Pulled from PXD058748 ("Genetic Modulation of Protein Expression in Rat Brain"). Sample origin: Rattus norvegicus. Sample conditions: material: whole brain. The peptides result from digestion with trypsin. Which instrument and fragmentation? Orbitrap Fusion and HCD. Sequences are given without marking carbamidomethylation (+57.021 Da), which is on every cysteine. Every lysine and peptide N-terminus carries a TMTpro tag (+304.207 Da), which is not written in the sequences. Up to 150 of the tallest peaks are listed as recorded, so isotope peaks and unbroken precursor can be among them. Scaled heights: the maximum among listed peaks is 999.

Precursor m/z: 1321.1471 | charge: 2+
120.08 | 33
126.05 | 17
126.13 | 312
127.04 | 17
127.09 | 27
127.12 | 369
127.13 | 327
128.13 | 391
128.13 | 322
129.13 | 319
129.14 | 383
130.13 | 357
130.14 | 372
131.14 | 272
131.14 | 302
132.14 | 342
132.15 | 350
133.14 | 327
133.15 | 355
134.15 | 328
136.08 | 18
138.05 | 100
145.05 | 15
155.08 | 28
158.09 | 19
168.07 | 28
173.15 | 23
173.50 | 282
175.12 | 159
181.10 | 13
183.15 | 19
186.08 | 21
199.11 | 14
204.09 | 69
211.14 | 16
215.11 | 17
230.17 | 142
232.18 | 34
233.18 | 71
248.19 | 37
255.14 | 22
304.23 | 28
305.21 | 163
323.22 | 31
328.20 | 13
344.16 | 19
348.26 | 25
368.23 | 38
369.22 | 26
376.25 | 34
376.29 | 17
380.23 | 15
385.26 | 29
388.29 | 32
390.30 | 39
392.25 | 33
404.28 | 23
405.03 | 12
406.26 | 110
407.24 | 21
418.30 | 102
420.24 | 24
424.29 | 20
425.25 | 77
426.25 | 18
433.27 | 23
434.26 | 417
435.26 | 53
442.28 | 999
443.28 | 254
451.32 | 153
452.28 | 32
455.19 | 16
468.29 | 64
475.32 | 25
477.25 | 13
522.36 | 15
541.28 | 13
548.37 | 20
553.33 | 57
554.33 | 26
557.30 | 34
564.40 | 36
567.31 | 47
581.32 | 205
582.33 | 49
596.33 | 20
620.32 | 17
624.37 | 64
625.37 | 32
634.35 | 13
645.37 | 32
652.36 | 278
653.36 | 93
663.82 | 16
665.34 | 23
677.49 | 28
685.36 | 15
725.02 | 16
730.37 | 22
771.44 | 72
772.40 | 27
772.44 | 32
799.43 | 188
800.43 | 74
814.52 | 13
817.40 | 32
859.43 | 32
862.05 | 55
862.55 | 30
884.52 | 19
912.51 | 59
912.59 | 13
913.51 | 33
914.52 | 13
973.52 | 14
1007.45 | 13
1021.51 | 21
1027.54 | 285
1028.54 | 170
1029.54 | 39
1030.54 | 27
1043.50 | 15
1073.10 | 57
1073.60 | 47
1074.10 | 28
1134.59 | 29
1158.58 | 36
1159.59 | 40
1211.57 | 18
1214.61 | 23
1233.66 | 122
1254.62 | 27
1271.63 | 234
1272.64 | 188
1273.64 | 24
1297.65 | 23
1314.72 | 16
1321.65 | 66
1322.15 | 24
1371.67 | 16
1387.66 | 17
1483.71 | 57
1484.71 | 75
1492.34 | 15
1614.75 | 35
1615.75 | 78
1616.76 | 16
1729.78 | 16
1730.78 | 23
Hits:
#1 EFAFLDMPDGGQGISSQDGPLR - 99%
Error: -0.7 ppm | Bond coverage: 17 of 21 | Protein: Gasdermin E (Gsdme, F1MAG0) | Protein's organism: Rattus norvegicus | Observed mass: 2640.280 Da
Ion assignments:
ion	m/z
y_1 +R	175.12
y_3 +PL	385.26
y_4 +G	442.28
y_5 +D	557.30
y_6 +Q	685.36
y_7 +S	772.40
y_8 +S	859.43
y_12	1214.61
y_13 +G	1271.63
y_15 +PD	1483.71
y_16 +M	1614.75
y_17 +D	1729.78
b_1 +E	434.26
b_2 +F	581.32
b_3 +A	652.36
b_4 +F	799.43
b_5 +L	912.51
b_6 +D	1027.54
b_7 +M	1158.58
b_11	1484.71
y_1-NH3	158.09
y_3-NH3	368.23
y_4-NH3	425.25
y_13-NH3	1254.62
b_3-H2O	634.35
a_1	406.26
a_2	553.33
a_3	624.37
a_4	771.44
a_5	884.52
int(GP-CO)	127.09
int(GP)	155.08
int(PL-CO)	183.15
int(PL)	211.14
int(PDGGQ)	455.19
immonium F	120.08
tag ion	305.21
reporter	126.13
reporter	127.12
reporter	127.13
reporter	128.13
reporter	128.13
reporter	129.13
reporter	129.14
reporter	130.13
reporter	130.14
reporter	131.14
reporter	131.14
reporter	132.14
reporter	132.15
reporter	133.14
reporter	133.15
reporter	134.15
y_4-NH3 M+1	426.25
b_1 M+1	435.26
y_4 M+1	443.28
a_2 M+1	554.33
b_2 M+1	582.33
a_3 M+1	625.37
b_3 M+1	653.36
a_4 M+1	772.44
b_4 M+1	800.43
b_5 M+1	913.51
b_5 M+2	914.52
b_6 M+1	1028.54
b_7 M+1	1159.59
y_13 M+1	1272.64
y_13 M+2	1273.64
y_17 M+1	1730.78